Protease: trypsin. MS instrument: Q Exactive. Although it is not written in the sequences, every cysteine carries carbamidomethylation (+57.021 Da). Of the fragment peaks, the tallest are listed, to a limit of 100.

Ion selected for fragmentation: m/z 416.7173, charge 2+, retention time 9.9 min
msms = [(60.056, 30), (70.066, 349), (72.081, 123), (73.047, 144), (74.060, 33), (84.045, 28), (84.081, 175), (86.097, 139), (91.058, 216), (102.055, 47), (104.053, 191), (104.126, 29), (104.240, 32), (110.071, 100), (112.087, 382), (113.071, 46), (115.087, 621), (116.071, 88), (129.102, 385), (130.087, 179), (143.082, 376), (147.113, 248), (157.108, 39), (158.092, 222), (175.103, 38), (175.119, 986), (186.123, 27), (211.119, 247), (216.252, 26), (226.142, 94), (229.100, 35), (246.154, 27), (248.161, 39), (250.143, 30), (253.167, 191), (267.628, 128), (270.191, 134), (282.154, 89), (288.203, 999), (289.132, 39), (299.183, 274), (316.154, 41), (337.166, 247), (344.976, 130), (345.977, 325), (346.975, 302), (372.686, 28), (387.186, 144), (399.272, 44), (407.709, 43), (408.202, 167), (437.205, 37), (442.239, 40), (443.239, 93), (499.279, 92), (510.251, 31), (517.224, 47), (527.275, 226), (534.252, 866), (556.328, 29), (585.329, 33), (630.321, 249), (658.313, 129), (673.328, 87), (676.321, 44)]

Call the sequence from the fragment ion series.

Given a precursor m/z of 416.7173 and a charge of 2+, the neutral mass equals 831.420 Da.

The y ions, taken from the C-terminus, build up from water plus a proton (19.018):
y1 175.119: +156.101 = R
y3 437.205: +262.086 = a gap that fits D + F, or M + M (order open)
y4 534.252: +97.047 = P
Taking the last y ion from MH+ leaves 298.18 = residues not identified by this step

Starting from a proton (1.007), the b series reads from the N-terminus:
b2 143.082: +142.075 = tentatively A + A
b3 299.183: +156.101 = R
b5 527.275: +228.092 = a gap that fits D + L/I, or E + V, or M + P, or N + N (order open)
b6 658.313: +131.038 = M
Spacing between the final b ion and MH+ minus water: 156.10 = R

The complement of y 437.205 lies 131.05 from b 527.275: M

Sequence with mass gaps: {142.075}RPMMR.

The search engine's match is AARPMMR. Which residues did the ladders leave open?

- AA: calculated 142.074, observed 142.075
The peptide's calculated mass is 831.421 Da.

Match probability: 0.98
Fragment annotation: 70.066 Imm-P, 104.053 Imm-M, 112.087 Imm-R-NH3, 115.087 a2, 143.082 b2, 157.108 y1-H2O, 158.092 y1-NH3, 175.119 y1, 229.100 internal PM, 267.628 y4^2, 282.154 b3-NH3, 289.132 y2-NH3, 299.183 b3, 337.166 y5-NH3^2, 372.686 y6-NH3^2, 407.709 precursor-H2O^2, 408.202 precursor-NH3^2, 437.205 y3, 499.279 a5, 510.251 b5-NH3, 517.224 y4-NH3, 527.275 b5, 534.252 y4, 630.321 a6, 658.313 b6, 673.328 y5-NH3